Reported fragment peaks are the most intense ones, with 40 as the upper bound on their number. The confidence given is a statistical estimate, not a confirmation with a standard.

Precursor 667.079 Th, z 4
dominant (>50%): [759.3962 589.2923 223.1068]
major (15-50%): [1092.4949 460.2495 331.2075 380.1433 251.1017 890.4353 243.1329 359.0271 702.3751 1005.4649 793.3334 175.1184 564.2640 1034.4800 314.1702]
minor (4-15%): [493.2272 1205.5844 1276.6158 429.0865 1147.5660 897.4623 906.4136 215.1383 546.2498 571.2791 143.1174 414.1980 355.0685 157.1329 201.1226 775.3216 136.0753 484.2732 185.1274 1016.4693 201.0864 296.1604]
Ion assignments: y1 = 175.1184, y3 = 331.2075, y4 = 460.2495, y5 = 589.2923, y6 = 702.3751, y7 = 759.3962, y8 = 890.4353, y9 = 1005.4649, y10 = 1092.4949, y11 = 1205.5844, y12 = 1276.6158, b2 = 251.1017, b3 = 380.1433, b4 = 493.2272, b5 = 564.2640, b8 = 793.3334, b9 = 906.4136, b11 = 1034.4800, b12 = 1147.5660, y5-18 = 571.2791, b5-18 = 546.2498, b8-18 = 775.3216, b11-18 = 1016.4693, a2 = 223.1068, int. LA-28 = 157.1329, int. LA = 185.1274, int. EA = 201.0864, int. LS = 201.1226, int. EL-28 = 215.1383, int. EL = 243.1329, int. ELA-18 = 296.1604, int. ELA = 314.1702, imm. Y = 136.0753
Putative peptide: SYELAGGDLAGLLEALSDMGLEEGVR (0.99)
PTMs: none; Elemental formula: C114H185N29O42S; Monoisotopic mass: 2664.2953 Da; Backbone bonds with an ion: 19 of 25; Protein: Nuclear factor NF-kappa-B p100 subunit (NFKB2, Q00653); Protein's organism: Homo sapiens

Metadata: Organism of origin: Homo sapiens. The proteins had been digested by trypsin. Fragmentation method: HCD.